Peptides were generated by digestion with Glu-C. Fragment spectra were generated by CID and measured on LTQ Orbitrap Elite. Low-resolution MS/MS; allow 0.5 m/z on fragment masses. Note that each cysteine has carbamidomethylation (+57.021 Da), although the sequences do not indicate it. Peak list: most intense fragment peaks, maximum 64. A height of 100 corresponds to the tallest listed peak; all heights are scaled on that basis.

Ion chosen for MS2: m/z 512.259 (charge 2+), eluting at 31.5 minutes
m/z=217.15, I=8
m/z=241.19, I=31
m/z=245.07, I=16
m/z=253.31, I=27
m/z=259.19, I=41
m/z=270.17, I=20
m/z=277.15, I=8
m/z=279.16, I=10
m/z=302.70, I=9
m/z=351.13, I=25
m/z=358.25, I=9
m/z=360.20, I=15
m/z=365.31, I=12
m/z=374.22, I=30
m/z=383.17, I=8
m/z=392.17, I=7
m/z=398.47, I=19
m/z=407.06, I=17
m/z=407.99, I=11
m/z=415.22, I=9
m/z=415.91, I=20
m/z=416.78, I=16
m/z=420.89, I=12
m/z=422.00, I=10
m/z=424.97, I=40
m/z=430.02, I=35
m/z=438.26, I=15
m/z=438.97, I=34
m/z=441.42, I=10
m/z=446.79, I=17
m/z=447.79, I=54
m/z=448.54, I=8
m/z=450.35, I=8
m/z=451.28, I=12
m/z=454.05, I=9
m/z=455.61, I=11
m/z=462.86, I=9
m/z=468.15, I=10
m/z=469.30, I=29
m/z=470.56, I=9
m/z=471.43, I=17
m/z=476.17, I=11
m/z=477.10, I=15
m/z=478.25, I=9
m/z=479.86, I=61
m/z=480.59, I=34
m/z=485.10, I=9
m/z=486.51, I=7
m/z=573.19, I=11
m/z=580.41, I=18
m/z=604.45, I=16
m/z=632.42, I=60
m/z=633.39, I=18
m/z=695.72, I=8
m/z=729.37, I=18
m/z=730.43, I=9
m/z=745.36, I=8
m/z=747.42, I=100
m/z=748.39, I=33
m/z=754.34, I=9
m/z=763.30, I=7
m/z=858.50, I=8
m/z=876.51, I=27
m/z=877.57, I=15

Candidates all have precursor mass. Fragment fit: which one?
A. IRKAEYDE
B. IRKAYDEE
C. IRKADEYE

B - IRKAYDEE.

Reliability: very strong
Peak assignments: 270.17 -> b2; 277.15 -> y2; 392.17 -> y3; 438.97 -> b7(2+); 451.28 -> b4-H2O; 469.30 -> b4; 632.42 -> b5; 633.39 -> b5+i; 729.37 -> b6-H2O; 747.42 -> b6; 748.39 -> b6+i; 754.34 -> y6; 858.50 -> b7-H2O; 876.51 -> b7; 877.57 -> b7+i